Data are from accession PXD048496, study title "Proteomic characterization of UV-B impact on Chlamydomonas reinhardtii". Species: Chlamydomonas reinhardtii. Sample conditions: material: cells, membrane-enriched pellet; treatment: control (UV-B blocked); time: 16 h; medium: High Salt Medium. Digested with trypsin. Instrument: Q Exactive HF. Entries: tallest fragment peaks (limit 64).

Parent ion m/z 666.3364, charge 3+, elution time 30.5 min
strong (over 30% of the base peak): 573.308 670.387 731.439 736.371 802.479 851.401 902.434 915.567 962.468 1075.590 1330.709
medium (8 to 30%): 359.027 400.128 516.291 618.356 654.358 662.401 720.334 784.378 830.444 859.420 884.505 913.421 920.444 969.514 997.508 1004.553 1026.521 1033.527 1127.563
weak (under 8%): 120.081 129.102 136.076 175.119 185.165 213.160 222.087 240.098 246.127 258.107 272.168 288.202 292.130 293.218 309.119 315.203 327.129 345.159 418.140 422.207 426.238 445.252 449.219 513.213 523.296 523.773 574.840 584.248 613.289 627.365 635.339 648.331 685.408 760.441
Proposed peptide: SSSSNKEVTLLDYGAGNVR
Confidence: fairly high, 90%
Molecular formula: C83H137N25O32
Error: +0.6 ppm
Share of listed intensity explained: 27%
Bonds covered: 8 of 18
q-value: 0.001
Organism: Chlamydomonas reinhardtii
Precursor neutral mass: 1995.987 Da
Peptide ends: one end was not made by the enzyme
Order not fixed by the main ion series: S1-T9, G16-V18
Fragment annotation: [(851.40, "y8"), (573.31, "y6"), (902.43, "b9-18"), (736.37, "y7"), (920.44, "b9"), (1033.53, "b10"), (516.29, "y5"), (136.08, "Imm-Y"), (445.25, "y4"), (175.12, "y1"), (292.13, "int YGA")]